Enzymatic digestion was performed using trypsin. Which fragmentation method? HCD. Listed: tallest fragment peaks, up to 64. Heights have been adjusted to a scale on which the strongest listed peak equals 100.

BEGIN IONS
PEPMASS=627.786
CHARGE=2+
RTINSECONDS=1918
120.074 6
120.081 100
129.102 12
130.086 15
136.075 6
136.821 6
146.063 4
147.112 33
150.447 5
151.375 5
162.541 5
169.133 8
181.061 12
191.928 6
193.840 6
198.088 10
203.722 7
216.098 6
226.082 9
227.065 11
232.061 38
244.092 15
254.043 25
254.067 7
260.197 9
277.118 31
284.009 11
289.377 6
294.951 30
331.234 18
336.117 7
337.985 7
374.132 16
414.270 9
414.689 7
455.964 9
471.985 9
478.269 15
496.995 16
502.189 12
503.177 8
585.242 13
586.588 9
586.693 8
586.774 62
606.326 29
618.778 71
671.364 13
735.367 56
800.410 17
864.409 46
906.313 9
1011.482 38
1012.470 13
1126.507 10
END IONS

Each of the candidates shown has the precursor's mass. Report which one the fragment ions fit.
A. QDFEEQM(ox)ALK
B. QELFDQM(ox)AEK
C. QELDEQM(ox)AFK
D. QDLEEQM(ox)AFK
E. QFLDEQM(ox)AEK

Answer: A, QDFEEQM(ox)ALK. The b and y ions that match come to 10 for A, 2 for B, 2 for C, 4 for D and 2 for E.

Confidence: 99%
Peak annotations: 120.081 (imm(F)); 129.102 (y1-H2O); 130.086 (y1-NH3); 147.112 (y1); 216.098 (a2); 226.082 (b2-H2O); 227.065 (b2-NH3); 244.092 (b2); 260.197 (y2); 277.118 (internal FE); 331.234 (y3); 374.132 (b3-NH3); 414.270 (y4-CH4SO); 478.269 (y4); 502.189 (b4-H2O); 503.177 (b4-NH3); 606.326 (y5); 618.778 (precursor-H2O(2+)); 735.367 (y6); 800.410 (y7-CH4SO); 864.409 (y7); 1011.482 (y8); 1126.507 (y9)